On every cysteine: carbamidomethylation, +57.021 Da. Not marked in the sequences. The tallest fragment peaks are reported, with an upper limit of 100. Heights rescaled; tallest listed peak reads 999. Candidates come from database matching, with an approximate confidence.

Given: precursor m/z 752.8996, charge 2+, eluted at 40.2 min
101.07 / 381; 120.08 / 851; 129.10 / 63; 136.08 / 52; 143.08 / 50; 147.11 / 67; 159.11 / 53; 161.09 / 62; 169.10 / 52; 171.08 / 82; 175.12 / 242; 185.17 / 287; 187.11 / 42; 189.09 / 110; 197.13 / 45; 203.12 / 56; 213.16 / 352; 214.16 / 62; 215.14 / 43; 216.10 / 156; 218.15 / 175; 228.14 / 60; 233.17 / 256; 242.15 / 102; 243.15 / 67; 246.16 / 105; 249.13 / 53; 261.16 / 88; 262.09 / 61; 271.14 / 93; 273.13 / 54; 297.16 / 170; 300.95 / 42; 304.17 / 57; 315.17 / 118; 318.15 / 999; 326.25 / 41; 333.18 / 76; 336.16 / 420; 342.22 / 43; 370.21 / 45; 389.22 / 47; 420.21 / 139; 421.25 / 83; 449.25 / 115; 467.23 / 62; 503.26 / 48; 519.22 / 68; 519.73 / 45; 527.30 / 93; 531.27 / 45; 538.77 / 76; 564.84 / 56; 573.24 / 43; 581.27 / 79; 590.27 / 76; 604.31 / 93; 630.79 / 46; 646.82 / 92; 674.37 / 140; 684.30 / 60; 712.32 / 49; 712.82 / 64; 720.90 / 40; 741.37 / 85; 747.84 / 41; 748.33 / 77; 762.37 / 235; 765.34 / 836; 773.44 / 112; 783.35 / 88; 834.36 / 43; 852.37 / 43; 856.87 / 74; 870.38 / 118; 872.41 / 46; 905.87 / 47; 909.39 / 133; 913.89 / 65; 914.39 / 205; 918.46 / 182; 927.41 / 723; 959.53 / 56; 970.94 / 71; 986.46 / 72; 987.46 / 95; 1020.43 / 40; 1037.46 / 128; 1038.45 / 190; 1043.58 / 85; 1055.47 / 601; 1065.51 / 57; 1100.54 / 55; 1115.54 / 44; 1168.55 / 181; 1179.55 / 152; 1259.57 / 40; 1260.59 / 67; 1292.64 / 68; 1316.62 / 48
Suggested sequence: IVINM(+15.99)GVGDAVSN(+0.98)AK
Confidence: 0.98
Also possible: none found
Modified residues: oxidation on M5 and deamidation on N13; Chemical formula: C63H109N17O23S; Calculated mass: 1503.7603 Da; Error: +16.2 ppm; Share of listed intensity explained: 17%; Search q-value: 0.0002; Precursor neutral mass: 1503.785 Da
Assignments:
213.16  b2
185.17  a2
762.37  y8
918.46  y10
218.15  y2
1179.55  y12
420.21  y4
315.17  y3-H2O
646.82  y13^2
581.27  y12-H2O^2
333.18  y3
1292.64  y13
147.11  y1
129.10  y1-H2O
1065.51  y11
326.25  b3
720.90  precursor-CH4SO^2

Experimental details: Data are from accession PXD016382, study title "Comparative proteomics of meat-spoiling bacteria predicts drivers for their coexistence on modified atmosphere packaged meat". The sample: material: bacterial cells; medium: meat simulation medium; time: exponential growth phase. Proteolysis was carried out with trypsin. MS/MS on Q Exactive HF-X, fragmentation by HCD.